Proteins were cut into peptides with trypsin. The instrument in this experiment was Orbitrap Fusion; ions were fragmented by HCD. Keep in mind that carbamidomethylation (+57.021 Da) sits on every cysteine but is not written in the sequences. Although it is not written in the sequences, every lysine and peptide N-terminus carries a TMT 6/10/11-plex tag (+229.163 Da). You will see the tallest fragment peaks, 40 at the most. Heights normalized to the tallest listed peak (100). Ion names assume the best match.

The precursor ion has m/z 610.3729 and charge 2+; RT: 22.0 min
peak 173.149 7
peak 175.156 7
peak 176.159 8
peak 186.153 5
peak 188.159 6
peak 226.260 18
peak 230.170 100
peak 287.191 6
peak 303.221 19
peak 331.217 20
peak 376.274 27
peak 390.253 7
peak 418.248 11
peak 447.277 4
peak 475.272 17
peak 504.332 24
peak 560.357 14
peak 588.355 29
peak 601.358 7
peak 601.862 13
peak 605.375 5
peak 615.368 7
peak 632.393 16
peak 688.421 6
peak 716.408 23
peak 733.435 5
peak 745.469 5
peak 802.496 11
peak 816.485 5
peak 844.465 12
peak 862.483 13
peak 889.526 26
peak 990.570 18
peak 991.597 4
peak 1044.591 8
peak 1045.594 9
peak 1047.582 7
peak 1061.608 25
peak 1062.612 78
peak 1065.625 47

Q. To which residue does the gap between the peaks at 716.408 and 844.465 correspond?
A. For a gap of 128.057, the match is glutamine (Q), with residue mass 128.059.

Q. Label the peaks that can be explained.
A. 376.27 (y1), 504.33 (y2), 632.39 (y3), 745.47 (y4), 802.50 (y5), 889.53 (y6), 331.22 (b1), 418.25 (b2), 475.27 (b3), 588.36 (b4), 716.41 (b5), 844.47 (b6), 615.37 (y3-NH3), 303.22 (a1), 390.25 (a2), 447.28 (a3), 560.36 (a4), 688.42 (a5), 601.36 (parent-H2O²⁺), 601.86 (parent-NH3²⁺), 230.17 (intact tag)

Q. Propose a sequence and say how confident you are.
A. TSGLQQK
How sure: 0.99

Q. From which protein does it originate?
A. Mortality factor 4-like protein 1 (MORF4L1, Q9UBU8), residues 137 to 143.